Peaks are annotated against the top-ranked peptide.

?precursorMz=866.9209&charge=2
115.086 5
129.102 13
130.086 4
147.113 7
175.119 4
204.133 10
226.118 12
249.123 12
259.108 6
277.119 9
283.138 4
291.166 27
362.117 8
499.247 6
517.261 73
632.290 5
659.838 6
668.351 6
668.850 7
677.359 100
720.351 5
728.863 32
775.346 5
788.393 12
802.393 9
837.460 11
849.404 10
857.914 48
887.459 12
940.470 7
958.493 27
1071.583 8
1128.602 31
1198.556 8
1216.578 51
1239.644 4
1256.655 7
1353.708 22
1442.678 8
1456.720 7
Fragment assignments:
mz,ion
147.113,y1
204.133,y2
291.166,y3
517.261,y5
632.290,y6
788.393,y7
887.459,y8
958.493,y9
1071.583,y10
1128.602,y11
1256.655,y12
1353.708,y13
677.359,y13²⁺
1456.720,y14
728.863,y14²⁺
802.393,y15²⁺
277.119,b2
775.346,b7
1216.578,b11
1442.678,b13
129.102,y1-H2O
130.086,y1-NH3
499.247,y5-H2O
940.470,y9-H2O
1239.644,y12-NH3
668.351,y13-H2O²⁺
668.850,y13-NH3²⁺
720.351,y14-NH3²⁺
259.108,b2-H2O
362.117,b3-H2O
1198.556,b11-H2O
249.123,a2
857.914,parent-H2O²⁺
226.118,int PQ
283.138,int PQG
Likeliest peptide: EFCPQGLAVRDPESGK
Probability correct: 0.99
Modifications: none | Formula: C74H117N21O25S | Theoretical neutral mass: 1731.8250 Da | Error: +1.3 ppm | Matched intensity: 94% | Bonds covered: 14 of 15 | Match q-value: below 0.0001 | Source protein: PDZ domain-containing protein (Amuc_2107, B2UPN8) | Organism: Akkermansia muciniphila | Measured neutral mass: 1731.827 Da | Order not fixed by the main ion series: P12-E13

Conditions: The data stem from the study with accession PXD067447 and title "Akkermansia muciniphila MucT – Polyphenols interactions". The sample under study is from Akkermansia muciniphila ATCC BAA-835. The sample: strain: MucT (ATCC BAA-835); material: cells; medium: basal medium; treatment: vehicle control; time: 21 h. Digest: trypsin. The mass spectrometer used was Orbitrap Exploris 480, with HCD as the fragmentation method.